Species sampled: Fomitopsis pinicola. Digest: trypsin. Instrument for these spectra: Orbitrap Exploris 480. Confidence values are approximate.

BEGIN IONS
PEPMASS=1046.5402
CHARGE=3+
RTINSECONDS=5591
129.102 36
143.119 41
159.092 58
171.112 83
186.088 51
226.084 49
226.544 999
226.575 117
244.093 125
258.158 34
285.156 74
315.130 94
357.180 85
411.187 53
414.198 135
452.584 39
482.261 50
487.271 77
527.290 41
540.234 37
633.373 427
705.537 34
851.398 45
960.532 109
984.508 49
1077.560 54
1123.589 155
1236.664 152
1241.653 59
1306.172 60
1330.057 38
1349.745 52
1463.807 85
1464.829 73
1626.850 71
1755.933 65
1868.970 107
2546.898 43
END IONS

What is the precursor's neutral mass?
A neutral mass of 3136.599 Da follows from (m/z − 1.00728) × 3.

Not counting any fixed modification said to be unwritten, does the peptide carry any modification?
No.

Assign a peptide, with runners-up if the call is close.
  VANELEAGTVWVNQYNILYNNVPFGGKK - very high, 99%

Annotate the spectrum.
* 129.102 = y1-18
* 143.119 = a2
* 159.092 = W immonium
* 171.112 = b2
* 186.088 = AN internal
* 226.084 = NE-18 internal
* 244.093 = NE internal
* 285.156 = b3
* 315.130 = ANE internal
* 357.180 = NEL internal
* 414.198 = b4
* 487.271 = PFGGK internal
* 527.290 = b5
* 633.373 = y6
* 960.532 = y9
* 984.508 = b10
* 1077.560 = y18^2
* 1123.589 = y10
* 1236.664 = y11
* 1241.653 = y22^2
* 1306.172 = y23^2
* 1349.745 = y12
* 1463.807 = y13
* 1626.850 = y14
* 1868.970 = y16

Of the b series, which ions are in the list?
b2, b3, b4, b5 and b10.

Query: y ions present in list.
y6, y9, y10, y11, y12, y13, y14, y16, y18, y22 and y23.

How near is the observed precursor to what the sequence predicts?
The calculated m/z comes out at 1046.5400, for an error of +0.2 ppm.